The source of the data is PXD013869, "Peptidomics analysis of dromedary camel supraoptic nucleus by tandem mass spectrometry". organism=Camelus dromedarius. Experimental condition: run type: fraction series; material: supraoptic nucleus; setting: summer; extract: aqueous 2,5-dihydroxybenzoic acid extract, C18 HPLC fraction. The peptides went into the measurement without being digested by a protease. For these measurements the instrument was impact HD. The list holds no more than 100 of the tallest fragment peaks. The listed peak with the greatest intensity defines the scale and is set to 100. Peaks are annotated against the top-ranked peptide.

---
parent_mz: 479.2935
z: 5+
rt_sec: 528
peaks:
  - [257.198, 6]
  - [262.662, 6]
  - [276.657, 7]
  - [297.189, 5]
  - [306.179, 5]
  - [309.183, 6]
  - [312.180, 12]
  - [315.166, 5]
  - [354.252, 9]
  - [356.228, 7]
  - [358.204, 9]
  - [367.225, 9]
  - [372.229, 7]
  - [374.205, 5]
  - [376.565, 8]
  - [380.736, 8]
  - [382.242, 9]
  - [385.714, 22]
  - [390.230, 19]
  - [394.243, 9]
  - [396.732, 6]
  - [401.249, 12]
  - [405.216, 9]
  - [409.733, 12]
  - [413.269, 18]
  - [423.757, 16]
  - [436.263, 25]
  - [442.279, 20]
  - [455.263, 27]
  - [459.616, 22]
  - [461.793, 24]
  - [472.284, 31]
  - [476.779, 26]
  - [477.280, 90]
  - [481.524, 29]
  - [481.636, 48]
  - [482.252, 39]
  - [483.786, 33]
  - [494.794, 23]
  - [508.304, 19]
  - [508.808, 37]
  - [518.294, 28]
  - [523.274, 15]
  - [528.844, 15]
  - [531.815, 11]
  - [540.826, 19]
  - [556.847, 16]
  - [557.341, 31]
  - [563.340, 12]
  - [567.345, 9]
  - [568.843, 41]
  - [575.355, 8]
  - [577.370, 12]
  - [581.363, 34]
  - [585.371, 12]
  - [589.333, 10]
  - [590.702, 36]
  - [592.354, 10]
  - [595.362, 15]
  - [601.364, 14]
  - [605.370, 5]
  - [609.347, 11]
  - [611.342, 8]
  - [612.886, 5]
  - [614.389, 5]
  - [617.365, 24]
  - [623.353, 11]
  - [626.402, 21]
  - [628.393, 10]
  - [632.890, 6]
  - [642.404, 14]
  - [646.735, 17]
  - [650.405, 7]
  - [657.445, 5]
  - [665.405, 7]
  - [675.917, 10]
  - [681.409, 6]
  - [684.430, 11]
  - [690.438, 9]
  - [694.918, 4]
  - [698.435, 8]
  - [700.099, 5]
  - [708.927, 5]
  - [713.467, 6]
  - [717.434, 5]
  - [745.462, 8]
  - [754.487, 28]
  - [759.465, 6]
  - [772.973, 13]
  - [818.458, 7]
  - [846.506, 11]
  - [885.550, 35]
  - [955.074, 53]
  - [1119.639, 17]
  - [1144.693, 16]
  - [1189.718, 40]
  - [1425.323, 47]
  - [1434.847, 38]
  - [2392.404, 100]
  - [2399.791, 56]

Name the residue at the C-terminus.
That is aspartate (D).

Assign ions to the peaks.
y3 +KKD (390.230), y4 +Q (518.294), y5 +V (617.365), y5²⁺ (309.183), y6 +K (745.462), y7 +T (846.506), y7²⁺ (423.757), y9²⁺ +AV (508.808), y10 +K (1144.693), y10³⁺ (382.242), y13²⁺ +GSK (708.927), y14²⁺ +K (772.973), y16²⁺ +PK (885.550), y16³⁺ (590.702), y17³⁺ +A (614.389), y18³⁺ +P (646.735), b3 +PAK (297.189), b5 +SA (455.263), b6²⁺ +P (276.657), b7 +A (623.353), b7²⁺ (312.180), b14³⁺ (459.616), y3-H2O (372.229), y11-NH3²⁺ (628.393), b11-H2O²⁺ (508.304), int. PKK (354.252), int. KVQ (356.228), int. PAPK (394.243), int. KKGS (401.249), int. PKKGSK (626.402)

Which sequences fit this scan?
- PAKSAPAPKKGSKKAVTKVQKKD: 99%

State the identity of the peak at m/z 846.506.
m/z 846.506 corresponds to y7, i.e. the last 7 residues (TKVQKKD), charge 1+.

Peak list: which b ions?
b3, b5, b6, b7 and b14.